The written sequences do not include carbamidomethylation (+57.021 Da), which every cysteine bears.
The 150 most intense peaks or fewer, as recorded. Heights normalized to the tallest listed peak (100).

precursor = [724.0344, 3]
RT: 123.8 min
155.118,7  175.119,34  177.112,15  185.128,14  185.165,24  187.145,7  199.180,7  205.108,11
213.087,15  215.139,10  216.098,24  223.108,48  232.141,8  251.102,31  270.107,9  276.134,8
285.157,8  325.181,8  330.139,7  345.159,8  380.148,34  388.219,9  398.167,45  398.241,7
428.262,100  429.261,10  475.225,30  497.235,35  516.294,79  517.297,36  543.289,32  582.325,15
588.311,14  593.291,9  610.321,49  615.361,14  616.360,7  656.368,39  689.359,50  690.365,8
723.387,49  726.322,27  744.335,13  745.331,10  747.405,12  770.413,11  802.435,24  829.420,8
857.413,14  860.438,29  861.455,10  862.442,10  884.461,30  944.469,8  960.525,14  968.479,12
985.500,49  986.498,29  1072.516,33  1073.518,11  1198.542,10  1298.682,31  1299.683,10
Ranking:
* (+26.02)-KACADATLSQITNNIDPVGR (0.85)
Precursor mass error: -1.6 ppm | Backbone bonds with an ion: 13 of 19 | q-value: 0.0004 | Protein's organism: Mus musculus | Neutral mass: 2169.081 Da
Annotation:
- b1, 155.12
- y1, 175.12
- y2, 232.14
- internal TNN, 330.14
- y4, 428.26
- y4 iso1, 429.26
- y5, 543.29
- b11 2+, 593.29
- y6, 656.37
- b7-H2O, 726.32
- b7, 744.34
- y7, 770.41
- a8, 829.42
- b8, 857.41
- y8, 884.46
- b9, 944.47
- y9-NH3, 968.48
- y9, 985.50
- y9 iso1, 986.50
- b10, 1072.52
- b10 iso1, 1073.52

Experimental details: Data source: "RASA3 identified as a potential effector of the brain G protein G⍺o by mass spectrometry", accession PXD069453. Taxon: Mus musculus. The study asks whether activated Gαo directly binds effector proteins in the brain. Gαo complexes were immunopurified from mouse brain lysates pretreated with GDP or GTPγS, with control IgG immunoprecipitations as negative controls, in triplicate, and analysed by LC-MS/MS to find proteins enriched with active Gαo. Recorded for this sample: material: whole brain lysate immunoprecipitate; treatment: anti-Gαo IP, GTPγS; dose: 100 µM nucleotide; extract: gel plug in-gel tryptic digest. The digestion used trypsin. Which instrument? Q Exactive Plus.